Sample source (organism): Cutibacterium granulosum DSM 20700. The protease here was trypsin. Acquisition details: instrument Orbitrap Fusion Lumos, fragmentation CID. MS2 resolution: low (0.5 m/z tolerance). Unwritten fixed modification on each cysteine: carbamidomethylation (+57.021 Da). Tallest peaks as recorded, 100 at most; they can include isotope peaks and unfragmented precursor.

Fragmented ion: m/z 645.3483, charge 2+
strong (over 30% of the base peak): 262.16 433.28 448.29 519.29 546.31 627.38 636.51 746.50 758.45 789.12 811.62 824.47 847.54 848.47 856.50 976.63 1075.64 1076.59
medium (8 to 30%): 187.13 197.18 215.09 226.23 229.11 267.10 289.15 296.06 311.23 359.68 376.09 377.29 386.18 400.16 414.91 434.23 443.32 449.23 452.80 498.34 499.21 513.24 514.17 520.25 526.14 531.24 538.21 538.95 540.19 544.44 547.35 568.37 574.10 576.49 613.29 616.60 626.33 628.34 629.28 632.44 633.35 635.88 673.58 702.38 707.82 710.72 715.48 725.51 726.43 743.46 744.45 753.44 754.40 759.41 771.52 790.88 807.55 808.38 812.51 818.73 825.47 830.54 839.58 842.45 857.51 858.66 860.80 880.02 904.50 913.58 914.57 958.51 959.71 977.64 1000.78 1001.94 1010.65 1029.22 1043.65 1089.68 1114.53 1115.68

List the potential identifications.
1. LTVETNLAWSR (confidence 0.99)

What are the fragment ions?
187.13 a2; 197.18 b2-H2O; 262.16 y2; 443.32 b4; 448.29 y3; 449.23 y3+i; 519.29 y4; 520.25 y4+i; 544.44 b5; 632.44 y5; 633.35 y5+i; 636.51 precursor-H2O^2; 746.50 y6; 753.44 b7-H2O; 771.52 b7; 824.47 b8-H2O; 842.45 b8; 847.54 y7; 848.47 y7+i; 958.51 y8-H2O; 959.71 y8-H2O+i; 976.63 y8; 977.64 y8+i; 1075.64 y9; 1076.59 y9+i; 1115.68 b10